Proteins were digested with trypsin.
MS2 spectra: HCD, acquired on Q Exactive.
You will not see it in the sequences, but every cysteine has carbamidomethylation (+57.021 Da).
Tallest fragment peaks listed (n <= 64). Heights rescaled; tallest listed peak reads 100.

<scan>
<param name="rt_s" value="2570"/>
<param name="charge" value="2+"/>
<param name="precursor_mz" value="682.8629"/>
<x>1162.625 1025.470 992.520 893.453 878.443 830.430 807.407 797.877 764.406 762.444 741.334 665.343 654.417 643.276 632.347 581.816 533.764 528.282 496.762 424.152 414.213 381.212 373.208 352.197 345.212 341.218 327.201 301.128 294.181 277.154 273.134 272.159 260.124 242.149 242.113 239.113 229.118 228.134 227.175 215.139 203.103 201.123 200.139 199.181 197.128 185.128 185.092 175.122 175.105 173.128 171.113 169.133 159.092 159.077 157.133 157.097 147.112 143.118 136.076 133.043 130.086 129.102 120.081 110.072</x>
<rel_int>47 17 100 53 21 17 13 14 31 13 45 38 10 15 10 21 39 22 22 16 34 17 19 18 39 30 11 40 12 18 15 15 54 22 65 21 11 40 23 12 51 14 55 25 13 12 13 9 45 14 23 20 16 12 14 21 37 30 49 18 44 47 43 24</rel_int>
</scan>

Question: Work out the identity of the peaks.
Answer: {"992.52": "y8", "242.11": "b3-18", "260.12": "b3", "893.45": "y7", "203.10": "b2", "129.10": "y1-18", "1162.63": "y10", "175.11": "a2", "130.09": "y1-17", "120.08": "F immonium", "345.21": "a4", "665.34": "y5", "147.11": "y1", "764.41": "y6", "143.12": "internal-GI-28", "110.07": "H immonium", "171.11": "internal-GI", "496.76": "y8^2+", "528.28": "y4", "581.82": "y10^2+", "373.21": "b4", "277.15": "y2-17", "381.21": "y3", "272.16": "internal-TGI", "201.12": "internal-VE-28", "185.09": "b2-18", "294.18": "y2", "159.08": "internal-TG", "229.12": "internal-VE", "632.35": "y11^2+"}

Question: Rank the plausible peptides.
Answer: TTGIVEVHFSFK (firm)

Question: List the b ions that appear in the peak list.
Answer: b2, b3 and b4.

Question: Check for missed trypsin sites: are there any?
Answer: Count: 0.

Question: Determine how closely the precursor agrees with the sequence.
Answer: The theoretical m/z is 682.8641, which gives an error of -1.7 ppm.